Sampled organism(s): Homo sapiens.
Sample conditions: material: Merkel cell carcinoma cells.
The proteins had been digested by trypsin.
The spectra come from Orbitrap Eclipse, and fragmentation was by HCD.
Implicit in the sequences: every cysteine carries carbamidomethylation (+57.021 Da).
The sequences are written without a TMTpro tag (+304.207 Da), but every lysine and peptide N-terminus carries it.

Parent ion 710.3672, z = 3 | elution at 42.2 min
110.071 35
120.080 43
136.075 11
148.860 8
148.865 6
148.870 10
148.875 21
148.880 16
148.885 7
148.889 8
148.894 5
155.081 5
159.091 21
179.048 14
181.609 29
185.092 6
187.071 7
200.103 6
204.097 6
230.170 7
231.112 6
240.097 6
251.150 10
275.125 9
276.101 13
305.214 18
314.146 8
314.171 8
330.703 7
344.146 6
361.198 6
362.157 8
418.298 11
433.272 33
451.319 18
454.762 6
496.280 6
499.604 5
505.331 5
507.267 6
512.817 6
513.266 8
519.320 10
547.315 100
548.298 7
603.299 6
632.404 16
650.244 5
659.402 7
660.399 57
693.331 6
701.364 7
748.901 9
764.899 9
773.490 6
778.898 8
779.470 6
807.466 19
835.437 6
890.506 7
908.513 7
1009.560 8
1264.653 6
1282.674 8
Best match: QNLFTTWSHHLQQAN
Probability correct: 0.99
Lower-ranked matches: -
Mods: only the fixed ones
Elemental formula: C89[13C]7H142N26[15N]2O27
Precursor error: +1.1 ppm
Share of listed intensity explained: 61%
Organism: Homo sapiens
Precursor neutral mass: 2128.080 Da
Peptide ends: one end was not made by the enzyme
Annotated peaks: {"Imm-H": 110.07, "Imm-F": 120.08, "Imm-W": 159.09, "y2-NH3+": 187.07, "internal-QA": 200.10, "y2+": 204.10, "internal-HL": 251.15, "internal-HH": 275.13, "intact tag": 305.21, "y3-H2O+": 314.15, "internal-SHH-H2O": 344.15, "internal-SHH": 362.16, "b1+": 433.27, "internal-HLQQ": 507.27, "a2+": 519.32, "b2+": 547.32, "a3+": 632.40, "b3+": 660.40, "y6-NH3+": 693.33, "b9-H2O++": 701.36, "b10++": 778.90, "a4+": 779.47, "b4+": 807.47, "b11++": 835.44, "b5-H2O+": 890.51, "b5+": 908.51, "b6+": 1009.56, "b8-H2O+": 1264.65, "b8+": 1282.67}